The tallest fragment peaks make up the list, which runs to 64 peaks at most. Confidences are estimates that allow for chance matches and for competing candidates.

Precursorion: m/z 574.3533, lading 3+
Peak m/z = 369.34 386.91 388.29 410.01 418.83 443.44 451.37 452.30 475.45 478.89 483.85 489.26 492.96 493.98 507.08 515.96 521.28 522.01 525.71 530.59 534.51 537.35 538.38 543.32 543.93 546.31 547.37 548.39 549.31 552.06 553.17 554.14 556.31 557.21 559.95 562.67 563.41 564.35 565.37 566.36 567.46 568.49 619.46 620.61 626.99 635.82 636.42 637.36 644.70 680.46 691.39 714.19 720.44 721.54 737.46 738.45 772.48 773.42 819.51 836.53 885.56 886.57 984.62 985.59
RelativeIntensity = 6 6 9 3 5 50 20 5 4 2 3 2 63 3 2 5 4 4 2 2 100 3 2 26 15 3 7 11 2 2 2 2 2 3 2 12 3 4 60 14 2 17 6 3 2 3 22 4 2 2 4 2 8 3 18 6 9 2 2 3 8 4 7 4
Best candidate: [+304.2071]-LEPQIVTANK[+304.2071]
Assignment confidence: near certain, 99%
Mods: a TMTpro tag on the N-terminus and a TMTpro tag on K10 | Elemental formula: C65[13C]14H135N15[15N]4O22 | Bonds covered: 6 of 9 | Stretches of unproven order: L1-Q4
Fragment ions:
451.37: y1
565.37: y2
636.42: y3
737.46: y4
836.53: y5
418.83: y5++
475.45: y6++
772.48: b4
885.56: b5
443.44: b5++
984.62: b6
492.96: b6++
543.32: b7++
548.39: y2-NH3
720.44: y4-NH3
534.51: b7-H2O++
568.49: precursor-H2O+++
452.30: y1 M+1
549.31: y2-NH3 M+1
566.36: y2 M+1
637.36: y3 M+1
721.54: y4-NH3 M+1
738.45: y4 M+1
773.42: b4 M+1
886.57: b5 M+1
985.59: b6 M+1

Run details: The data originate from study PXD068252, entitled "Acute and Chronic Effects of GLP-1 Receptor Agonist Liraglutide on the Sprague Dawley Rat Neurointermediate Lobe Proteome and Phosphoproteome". The sample material stems from Rattus norvegicus. The sample: material: neurointermediate lobe of pituitary; strain: Sprague Dawley; fraction: 12. Digestion protease: trypsin. Precursors were fragmented using CID; instrument: Orbitrap Fusion Lumos. Fragment tolerance: 0.5 m/z.